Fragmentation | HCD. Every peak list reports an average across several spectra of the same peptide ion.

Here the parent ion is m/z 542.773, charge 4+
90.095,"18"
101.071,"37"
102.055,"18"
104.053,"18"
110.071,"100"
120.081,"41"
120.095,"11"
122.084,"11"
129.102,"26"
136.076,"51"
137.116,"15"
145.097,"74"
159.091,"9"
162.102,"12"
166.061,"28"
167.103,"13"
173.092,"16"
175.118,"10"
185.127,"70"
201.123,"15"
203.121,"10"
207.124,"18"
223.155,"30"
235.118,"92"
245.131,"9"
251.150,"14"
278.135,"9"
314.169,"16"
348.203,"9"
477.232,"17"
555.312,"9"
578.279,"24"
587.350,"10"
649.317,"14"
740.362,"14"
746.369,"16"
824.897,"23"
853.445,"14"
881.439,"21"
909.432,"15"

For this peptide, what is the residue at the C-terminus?
Arginine, i.e. R.

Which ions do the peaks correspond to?
185.127 y1 | 314.169 y2 | 477.232 y3 | 578.279 y4 | 649.317 y5 | 746.369 y6 | 909.432 y7 | 824.897 y13(2+) | 881.439 y14(2+) | 173.092 b2 | 145.097 a2 | 207.124 internal PH-CO | 223.155 internal HI-CO | 235.118 internal PH | 245.131 internal IM | 251.150 internal HI | 348.203 internal PHI | 102.055 Imm-E | 104.053 Imm-M | 110.071 Imm-H | 136.076 Imm-Y

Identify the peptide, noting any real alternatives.
TAPHIMVVER[+10.0083]DYPATYER[+10.0083] (secure, 99%)

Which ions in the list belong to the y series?
y1, y2, y3, y4, y5, y6, y7, y13 and y14.

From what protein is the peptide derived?
Respiratory nitrate reductase 1 alpha chain (narG, P09152), residues 882 to 899.

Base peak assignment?
The annotation at m/z 110.071 is Imm-H, which stands for the immonium ion of histidine.

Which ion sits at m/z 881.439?
m/z 881.439: y14(2+), the last 14 residues (IMVVERDYPATYER), charge 2+.